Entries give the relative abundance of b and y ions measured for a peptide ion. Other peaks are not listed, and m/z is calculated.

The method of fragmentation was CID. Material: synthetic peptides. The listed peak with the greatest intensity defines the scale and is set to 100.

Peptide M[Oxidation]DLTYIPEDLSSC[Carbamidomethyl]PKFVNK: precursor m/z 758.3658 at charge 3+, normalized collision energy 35
mz: 261.156, int: 1 [y2]; mz: 263.070, int: 7 [b2]; mz: 376.154, int: 14 [b3]; mz: 477.201, int: 8 [b4]; mz: 507.293, int: 2 [y4]; mz: 533.771, int: 2 [y9^2]; mz: 590.313, int: 4 [y10^2]; mz: 635.388, int: 1 [y5];
mz: 640.265, int: 5 [b5]; mz: 712.348, int: 5 [y12^2]; mz: 732.440, int: 7 [y6]; mz: 760.874, int: 2 [y13^2]; mz: 817.416, int: 48 [y14^2]; mz: 892.471, int: 3 [y7]; mz: 898.948, int: 77 [y15^2]; mz: 949.472, int: 100 [y16^2];
mz: 979.503, int: 2 [y8]; mz: 1006.014, int: 28 [y17^2]; mz: 1006.971, int: 8 [b17^2]; mz: 1063.527, int: 5 [y18^2]; mz: 1066.535, int: 3 [y9]; mz: 1179.619, int: 2 [y10]; mz: 1294.646, int: 1 [y11]

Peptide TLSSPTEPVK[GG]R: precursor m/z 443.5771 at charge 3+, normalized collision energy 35
mz: 215.139, int: 12 [b2]; mz: 307.193, int: 20 [y4^2]; mz: 417.257, int: 3 [y2]; mz: 470.764, int: 13 [y7^2]; mz: 514.280, int: 3 [y8^2]; mz: 557.796, int: 100 [y9^2]; mz: 613.378, int: 9 [y4]; mz: 614.338, int: 4 [y10^2];
mz: 716.346, int: 1 [b7]

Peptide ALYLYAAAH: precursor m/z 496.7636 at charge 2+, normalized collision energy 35
mz: 156.077, int: 2 [y1]; mz: 185.128, int: 23 [b2]; mz: 227.114, int: 5 [y2]; mz: 298.151, int: 14 [y3]; mz: 348.192, int: 32 [b3]; mz: 369.188, int: 38 [y4]; mz: 404.703, int: 63 [y7^2]; mz: 461.276, int: 53 [b4];
mz: 532.251, int: 100 [y5]; mz: 624.339, int: 60 [b5]; mz: 645.336, int: 50 [y6]; mz: 695.376, int: 22 [b6]; mz: 766.413, int: 8 [b7]; mz: 808.399, int: 94 [y7]; mz: 837.451, int: 3 [b8]

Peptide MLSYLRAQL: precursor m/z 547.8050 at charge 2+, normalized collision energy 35
mz: 245.132, int: 31 [b2]; mz: 260.160, int: 2 [y2]; mz: 331.198, int: 5 [y3]; mz: 332.164, int: 9 [b3]; mz: 418.228, int: 2 [b7^2]; mz: 425.743, int: 8 [y7^2]; mz: 482.285, int: 56 [y8^2]; mz: 487.299, int: 19 [y4];
mz: 495.227, int: 4 [b4]; mz: 600.383, int: 23 [y5]; mz: 608.311, int: 7 [b5]; mz: 763.446, int: 19 [y6]; mz: 764.412, int: 17 [b6]; mz: 835.449, int: 6 [b7]; mz: 850.478, int: 100 [y7]; mz: 963.562, int: 10 [y8]

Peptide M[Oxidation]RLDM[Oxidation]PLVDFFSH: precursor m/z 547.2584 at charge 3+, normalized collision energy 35
mz: 445.217, int: 100 [b7^2]; mz: 494.751, int: 33 [b8^2]; mz: 652.273, int: 67 [y5]; mz: 751.341, int: 67 [y6]

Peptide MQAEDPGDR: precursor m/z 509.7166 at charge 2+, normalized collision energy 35
mz: 175.119, int: 2 [y1]; mz: 260.106, int: 32 [b2]; mz: 331.143, int: 13 [b3]; mz: 380.167, int: 2 [y7^2]; mz: 444.220, int: 72 [y4]; mz: 460.186, int: 8 [b4]; mz: 559.247, int: 13 [y5]; mz: 575.213, int: 36 [b5];
mz: 672.266, int: 2 [b6]; mz: 688.290, int: 18 [y6]; mz: 759.327, int: 100 [y7]; mz: 844.314, int: 2 [b8]; mz: 887.385, int: 4 [y8]

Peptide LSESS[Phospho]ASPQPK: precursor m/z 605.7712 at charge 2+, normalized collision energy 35
mz: 201.123, int: 15 [b2]; mz: 244.166, int: 27 [y2]; mz: 278.658, int: 2 [y5^2]; mz: 314.177, int: 5 [y6^2]; mz: 330.166, int: 7 [b3]; mz: 372.224, int: 10 [y3]; mz: 397.676, int: 4 [y7^2]; mz: 417.198, int: 22 [b4];
mz: 441.192, int: 6 [y8^2]; mz: 469.277, int: 100 [y4]; mz: 505.713, int: 56 [y9^2]; mz: 549.229, int: 46 [y10^2]; mz: 584.196, int: 17 [b5]; mz: 627.346, int: 4 [y6]; mz: 655.233, int: 1 [b6]; mz: 742.266, int: 2 [b7];
mz: 794.344, int: 42 [y7]; mz: 839.318, int: 7 [b8]; mz: 881.376, int: 67 [y8]; mz: 967.377, int: 22 [b9]; mz: 1010.419, int: 23 [y9]; mz: 1064.430, int: 11 [b10]; mz: 1097.451, int: 8 [y10]

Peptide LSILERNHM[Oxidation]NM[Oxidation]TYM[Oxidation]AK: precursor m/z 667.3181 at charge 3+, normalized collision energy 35
mz: 482.272, int: 25 [b8^2]; mz: 519.209, int: 12 [y8^2]; mz: 556.334, int: 62 [b5]; mz: 587.738, int: 25 [y9^2]; mz: 612.811, int: 38 [b10^2]; mz: 629.296, int: 75 [y5]; mz: 644.760, int: 62 [y10^2]; mz: 722.810, int: 50 [y11^2];
mz: 787.331, int: 62 [y12^2]; mz: 818.385, int: 12 [b13^2]; mz: 826.478, int: 38 [b7]; mz: 843.873, int: 100 [y13^2]; mz: 890.375, int: 25 [y7]; mz: 891.902, int: 38 [b14^2]; mz: 900.416, int: 62 [y14^2]; mz: 927.421, int: 38 [b15^2];
mz: 943.932, int: 38 [y15^2]; mz: 963.537, int: 25 [b8]

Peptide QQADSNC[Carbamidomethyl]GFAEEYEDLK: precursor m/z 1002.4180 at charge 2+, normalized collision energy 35
mz: 328.162, int: 2 [b3]; mz: 375.224, int: 18 [y3]; mz: 443.188, int: 5 [b4]; mz: 504.266, int: 26 [y4]; mz: 530.221, int: 4 [b5]; mz: 644.263, int: 10 [b6]; mz: 667.330, int: 82 [y5]; mz: 737.811, int: 17 [y12^2];
mz: 781.327, int: 11 [y13^2]; mz: 796.372, int: 96 [y6]; mz: 804.294, int: 5 [b7]; mz: 838.841, int: 11 [y14^2]; mz: 861.316, int: 3 [b8]; mz: 874.359, int: 18 [y15^2]; mz: 925.415, int: 89 [y7]; mz: 938.389, int: 7 [y16^2];
mz: 996.452, int: 26 [y8]; mz: 1008.384, int: 2 [b9]; mz: 1079.421, int: 7 [b10]; mz: 1143.520, int: 34 [y9]; mz: 1200.542, int: 100 [y10]; mz: 1208.464, int: 11 [b11]; mz: 1337.506, int: 13 [b12]; mz: 1360.573, int: 65 [y11];
mz: 1474.615, int: 28 [y12]; mz: 1500.570, int: 5 [b13]; mz: 1561.647, int: 48 [y13]; mz: 1629.612, int: 4 [b14]; mz: 1676.674, int: 16 [y14]; mz: 1744.639, int: 19 [b15]; mz: 1747.712, int: 27 [y15]; mz: 1857.723, int: 4 [b16]

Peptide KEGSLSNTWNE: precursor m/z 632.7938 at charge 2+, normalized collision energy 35
mz: 258.145, int: 1 [b2]; mz: 262.103, int: 34 [y2]; mz: 301.661, int: 4 [b6^2]; mz: 315.166, int: 2 [b3]; mz: 402.198, int: 6 [b4]; mz: 448.183, int: 16 [y3]; mz: 502.246, int: 5 [b9^2]; mz: 515.282, int: 32 [b5];
mz: 549.230, int: 15 [y4]; mz: 559.267, int: 70 [b10^2]; mz: 602.314, int: 29 [b6]; mz: 663.273, int: 9 [y5]; mz: 716.357, int: 23 [b7]; mz: 750.305, int: 21 [y6]; mz: 817.405, int: 33 [b8]; mz: 863.389, int: 6 [y7];
mz: 950.421, int: 2 [y8]; mz: 1003.484, int: 100 [b9]; mz: 1007.443, int: 6 [y9]; mz: 1117.527, int: 18 [b10]

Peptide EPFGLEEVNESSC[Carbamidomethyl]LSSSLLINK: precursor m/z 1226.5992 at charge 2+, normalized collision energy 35
mz: 374.171, int: 10 [b3]; mz: 487.324, int: 22 [y4]; mz: 544.277, int: 3 [b5]; mz: 600.408, int: 9 [y5]; mz: 611.329, int: 1 [y11^2]; mz: 654.845, int: 21 [y12^2]; mz: 673.319, int: 6 [b6]; mz: 687.440, int: 15 [y6];
mz: 774.472, int: 25 [y7]; mz: 776.388, int: 3 [y14^2]; mz: 802.362, int: 8 [b7]; mz: 825.922, int: 3 [y15^2]; mz: 861.504, int: 50 [y8]; mz: 890.443, int: 2 [y16^2]; mz: 901.430, int: 21 [b8]; mz: 954.965, int: 2 [y17^2];
mz: 974.588, int: 22 [y9]; mz: 1011.507, int: 4 [y18^2]; mz: 1015.473, int: 9 [b9]; mz: 1113.552, int: 14 [y20^2]; mz: 1134.619, int: 30 [y10]; mz: 1144.516, int: 18 [b10]; mz: 1162.078, int: 6 [y21^2]; mz: 1308.683, int: 74 [y12];
mz: 1318.580, int: 5 [b12]; mz: 1437.725, int: 34 [y13]; mz: 1478.610, int: 4 [b13]; mz: 1551.768, int: 100 [y14]; mz: 1591.694, int: 11 [b14]; mz: 1650.837, int: 34 [y15]; mz: 1678.726, int: 6 [b15]; mz: 1765.759, int: 4 [b16];
mz: 1779.879, int: 29 [y16]; mz: 1852.791, int: 2 [b17]; mz: 1908.922, int: 13 [y17]; mz: 1965.875, int: 5 [b18]